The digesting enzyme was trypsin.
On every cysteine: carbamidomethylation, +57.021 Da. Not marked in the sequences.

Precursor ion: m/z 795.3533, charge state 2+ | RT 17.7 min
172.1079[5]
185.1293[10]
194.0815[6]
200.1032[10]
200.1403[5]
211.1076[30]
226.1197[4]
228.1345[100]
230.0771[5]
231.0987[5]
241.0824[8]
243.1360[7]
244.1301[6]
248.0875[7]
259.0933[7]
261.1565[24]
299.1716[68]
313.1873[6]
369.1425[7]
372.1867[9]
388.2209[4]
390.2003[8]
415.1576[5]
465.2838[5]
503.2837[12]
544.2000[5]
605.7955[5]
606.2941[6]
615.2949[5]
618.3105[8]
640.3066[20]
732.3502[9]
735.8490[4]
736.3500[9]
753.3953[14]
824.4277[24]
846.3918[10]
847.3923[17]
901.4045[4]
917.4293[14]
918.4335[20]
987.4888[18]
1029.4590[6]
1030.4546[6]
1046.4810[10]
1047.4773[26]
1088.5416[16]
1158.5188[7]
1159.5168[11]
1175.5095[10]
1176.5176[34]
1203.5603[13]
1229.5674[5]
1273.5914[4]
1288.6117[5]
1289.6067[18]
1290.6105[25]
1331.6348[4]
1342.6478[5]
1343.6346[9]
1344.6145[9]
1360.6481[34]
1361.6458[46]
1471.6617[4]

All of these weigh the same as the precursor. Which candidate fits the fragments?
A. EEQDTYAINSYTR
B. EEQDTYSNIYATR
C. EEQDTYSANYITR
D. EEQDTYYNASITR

Answer: A
The number of matched b and y ions is 8 for A, 6 for B, 6 for C and 6 for D.

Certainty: good, 90%
Matched peaks:
- 231.10: a2
- 241.08: b2-H2O
- 259.09: b2
- 369.14: b3-H2O
- 640.31: y5
- 753.40: y6
- 824.43: y7
- 987.49: y8
- 1088.54: y9
- 1203.56: y10
- 1331.63: y11
Likely co-fragmented peptide: VQALEEANNDLENK, 2+, precursor 793.89. Ions: b2 228.13, y2 261.16, b3 299.17, y3 390.20, y4 503.28, y5 618.31, y6 732.35, y7 846.39, y8 917.43, y9 1046.48, y11 1288.61